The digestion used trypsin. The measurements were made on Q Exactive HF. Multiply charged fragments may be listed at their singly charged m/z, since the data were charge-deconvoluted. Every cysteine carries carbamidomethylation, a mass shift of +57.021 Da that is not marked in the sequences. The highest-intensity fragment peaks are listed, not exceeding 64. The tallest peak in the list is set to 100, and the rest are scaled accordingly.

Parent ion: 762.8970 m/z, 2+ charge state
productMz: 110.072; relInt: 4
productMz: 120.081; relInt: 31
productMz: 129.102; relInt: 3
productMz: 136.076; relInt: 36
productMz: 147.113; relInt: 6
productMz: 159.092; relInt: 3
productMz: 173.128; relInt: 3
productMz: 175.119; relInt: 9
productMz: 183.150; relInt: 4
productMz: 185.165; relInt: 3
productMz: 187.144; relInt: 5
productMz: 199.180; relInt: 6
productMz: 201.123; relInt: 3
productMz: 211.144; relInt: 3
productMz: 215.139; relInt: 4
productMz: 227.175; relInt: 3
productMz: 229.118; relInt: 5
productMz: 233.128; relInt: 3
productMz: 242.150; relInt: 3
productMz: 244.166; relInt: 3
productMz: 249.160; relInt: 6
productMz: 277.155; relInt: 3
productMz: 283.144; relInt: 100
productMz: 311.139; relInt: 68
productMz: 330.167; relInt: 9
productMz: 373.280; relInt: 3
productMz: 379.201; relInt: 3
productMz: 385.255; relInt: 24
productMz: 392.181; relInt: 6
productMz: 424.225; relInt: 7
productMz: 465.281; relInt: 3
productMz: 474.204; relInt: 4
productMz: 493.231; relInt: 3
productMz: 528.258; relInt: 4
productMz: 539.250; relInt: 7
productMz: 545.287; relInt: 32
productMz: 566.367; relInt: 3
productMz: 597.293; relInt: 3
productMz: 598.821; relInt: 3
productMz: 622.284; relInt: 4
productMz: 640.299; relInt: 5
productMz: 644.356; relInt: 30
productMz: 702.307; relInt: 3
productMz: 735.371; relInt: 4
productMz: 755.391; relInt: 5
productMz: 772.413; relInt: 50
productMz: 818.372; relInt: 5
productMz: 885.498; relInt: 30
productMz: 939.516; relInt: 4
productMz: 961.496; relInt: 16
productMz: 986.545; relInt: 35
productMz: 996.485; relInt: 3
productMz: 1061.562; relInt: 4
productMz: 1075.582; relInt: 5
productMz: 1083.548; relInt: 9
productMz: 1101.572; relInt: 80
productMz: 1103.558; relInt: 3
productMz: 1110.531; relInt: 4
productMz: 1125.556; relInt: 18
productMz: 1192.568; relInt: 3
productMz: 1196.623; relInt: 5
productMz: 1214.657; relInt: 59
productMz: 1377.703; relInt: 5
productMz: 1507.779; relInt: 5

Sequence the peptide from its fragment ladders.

Neutral mass 1523.779 Da (precursor m/z 762.8970, 2+).

Beginning at water plus a proton (19.018), read the y ions from the C-terminus:
y1 175.119: +156.101 = R
y3 385.255: +210.136 = maybe L/I + P; order not shown
y4 545.287: +160.032 = C(+57.02)
y5 644.356: +99.069 = V
y6 772.413: +128.057 = Q
y7 885.498: +113.085 = L/I
y8 986.545: +101.047 = T
y9 1101.572: +115.027 = D
y10 1214.657: +113.085 = L/I
From the last y ion up to MH+: 310.13 = maybe F + Y; order not shown

b series (read from the N-terminus; start 1.007, a proton):
b2 311.139: +310.132 = maybe F + Y; order not shown
b3 424.225: +113.086 = L/I
b4 539.250: +115.025 = D
b5 640.299: +101.049 = T

Together the steps give [gap 310.132]LDTLQVC[gap 210.136]R, with each open stretch written as its mass. L = Leu or Ile.

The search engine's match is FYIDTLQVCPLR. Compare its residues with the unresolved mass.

FY weighs 310.132, for the gap of 310.132.
PL weighs 210.137, for the gap of 210.136.
Its calculated mass is 1523.781 Da, and the precursor gives 1523.779.

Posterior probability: 99%
Fragment matches:
120.081 imm(F)
136.076 imm(Y)
175.119 y_1
183.150 internal PL-CO
187.144 internal TL-CO
201.123 internal ID-CO
211.144 internal PL
215.139 internal TL
229.118 internal ID
242.150 internal LQ
249.160 internal YI-CO
277.155 internal YI
283.144 a_2
311.139 b_2
330.167 internal IDT
385.255 y_3
392.181 internal YID
424.225 b_3
493.231 internal YIDT
528.258 y_4-NH3
539.250 b_4
545.287 y_4
598.821 y_10-H2O^2
622.284 b_5-H2O
640.299 b_5
644.356 y_5
735.371 b_6-H2O
755.391 y_6-NH3
772.413 y_6
885.498 y_7
986.545 y_8
1101.572 y_9
1214.657 y_10